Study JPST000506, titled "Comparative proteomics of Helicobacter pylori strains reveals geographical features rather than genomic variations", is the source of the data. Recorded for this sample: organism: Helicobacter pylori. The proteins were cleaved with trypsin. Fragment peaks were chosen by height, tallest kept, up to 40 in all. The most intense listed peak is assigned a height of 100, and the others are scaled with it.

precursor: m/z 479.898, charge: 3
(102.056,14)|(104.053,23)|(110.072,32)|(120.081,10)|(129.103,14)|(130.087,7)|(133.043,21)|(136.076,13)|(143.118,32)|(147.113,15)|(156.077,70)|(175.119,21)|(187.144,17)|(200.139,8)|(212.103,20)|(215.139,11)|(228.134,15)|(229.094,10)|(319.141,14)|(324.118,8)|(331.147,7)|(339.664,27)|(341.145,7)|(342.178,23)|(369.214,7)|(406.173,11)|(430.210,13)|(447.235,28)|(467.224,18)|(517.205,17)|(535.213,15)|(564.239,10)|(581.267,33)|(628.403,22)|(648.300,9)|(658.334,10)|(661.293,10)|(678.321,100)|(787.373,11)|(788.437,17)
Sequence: INNLSSMPNYER - very strong, 99%
PTMs: none; Formula: C60H96N18O21S; Intensity explained: 41%; From protein: ATP synthase gamma chain (atpG, P56082); Organism: Helicobacter pylori; Residues the ladder does not order: I1-N2, L4-M7, Y10-E11
Interpreted peaks: 102.056 -> immonium E, 104.053 -> immonium M, 136.076 -> immonium Y, 175.119 -> y1, 200.139 -> a2, 228.134 -> b2, 339.664 -> y5(2+), 342.178 -> b3, 467.224 -> y3, 564.239 -> y4-NH3, 581.267 -> y4, 661.293 -> y5-NH3, 678.321 -> y5
Probable second peptide in the scan: KGNFPNELESYH [z=3] - 156.077 -> y1, 319.141 -> y2, 406.173 -> y3, 447.235 -> b4, 535.213 -> y4, 648.300 -> y5, 658.334 -> b6, 787.373 -> b7